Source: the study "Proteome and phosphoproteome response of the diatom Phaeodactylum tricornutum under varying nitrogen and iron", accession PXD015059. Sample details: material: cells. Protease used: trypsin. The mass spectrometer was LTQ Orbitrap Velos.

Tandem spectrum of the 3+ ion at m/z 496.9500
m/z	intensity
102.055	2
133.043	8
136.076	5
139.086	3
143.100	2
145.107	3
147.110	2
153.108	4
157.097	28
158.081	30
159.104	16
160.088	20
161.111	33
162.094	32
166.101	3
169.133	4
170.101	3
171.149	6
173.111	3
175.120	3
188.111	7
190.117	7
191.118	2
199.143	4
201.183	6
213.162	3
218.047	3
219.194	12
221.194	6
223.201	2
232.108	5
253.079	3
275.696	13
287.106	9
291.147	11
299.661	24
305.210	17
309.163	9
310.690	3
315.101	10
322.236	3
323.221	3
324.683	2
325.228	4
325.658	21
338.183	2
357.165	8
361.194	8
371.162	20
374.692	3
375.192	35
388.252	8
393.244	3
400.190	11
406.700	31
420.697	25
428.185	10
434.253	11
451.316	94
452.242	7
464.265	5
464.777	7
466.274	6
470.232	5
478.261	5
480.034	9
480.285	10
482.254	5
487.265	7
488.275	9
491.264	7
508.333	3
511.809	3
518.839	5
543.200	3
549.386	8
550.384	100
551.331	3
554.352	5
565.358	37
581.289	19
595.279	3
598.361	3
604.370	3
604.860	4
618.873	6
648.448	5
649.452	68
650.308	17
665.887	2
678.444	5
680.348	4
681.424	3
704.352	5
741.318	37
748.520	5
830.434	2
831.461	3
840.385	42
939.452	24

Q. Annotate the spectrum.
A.
m/z 102.06: imm. E
m/z 133.04: imm. C(cam)
m/z 275.70: y2^2
m/z 305.21: whole tag
m/z 325.23: y3^2
m/z 434.25: b1
m/z 451.32: y1
m/z 550.38: y2
m/z 581.29: b2
m/z 649.45: y3
m/z 741.32: b3
m/z 748.52: y4
m/z 840.39: b4
m/z 939.45: b5

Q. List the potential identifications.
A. [iTRAQ8plex]-EM[Oxidation]C[Carbamidomethyl]VVVK[iTRAQ8plex] - firm

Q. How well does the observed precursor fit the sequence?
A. Taking 496.9507 as the calculated m/z, the error equals -1.3 ppm.

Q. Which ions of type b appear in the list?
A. b1, b2, b3, b4 and b5.

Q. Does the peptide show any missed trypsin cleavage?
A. No missed cleavages.

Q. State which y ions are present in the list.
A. y1, y2, y3 and y4.